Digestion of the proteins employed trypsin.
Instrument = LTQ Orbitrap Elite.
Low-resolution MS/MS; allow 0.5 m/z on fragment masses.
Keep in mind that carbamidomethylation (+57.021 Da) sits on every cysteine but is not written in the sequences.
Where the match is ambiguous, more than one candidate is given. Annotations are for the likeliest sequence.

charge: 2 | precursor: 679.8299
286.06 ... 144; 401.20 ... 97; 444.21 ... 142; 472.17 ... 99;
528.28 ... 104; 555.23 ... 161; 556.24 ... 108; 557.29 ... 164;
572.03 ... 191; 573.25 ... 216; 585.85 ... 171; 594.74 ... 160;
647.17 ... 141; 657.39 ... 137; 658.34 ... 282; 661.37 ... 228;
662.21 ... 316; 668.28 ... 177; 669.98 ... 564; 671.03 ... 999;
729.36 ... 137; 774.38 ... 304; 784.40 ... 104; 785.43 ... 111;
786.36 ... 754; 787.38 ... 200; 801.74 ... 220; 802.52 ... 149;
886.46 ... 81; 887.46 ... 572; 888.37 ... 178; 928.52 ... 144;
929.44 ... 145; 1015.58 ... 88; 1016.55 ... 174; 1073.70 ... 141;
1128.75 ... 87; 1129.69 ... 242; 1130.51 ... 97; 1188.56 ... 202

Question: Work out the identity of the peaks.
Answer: 671.03 precursor-H2O++, 786.36 y7, 887.46 y8, 774.38 a8, 658.34 y5, 573.25 b5, 1188.56 y10, 787.38 y7 isotope, 888.37 y8 isotope, 557.29 y4, 555.23 b5-H2O, 594.74 y10++, 286.06 b3, 444.21 a4 or y8++, 729.36 y6, 784.40 b8-H2O, 472.17 b4

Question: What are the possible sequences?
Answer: VADWTGATYQDK(+4) (very strong)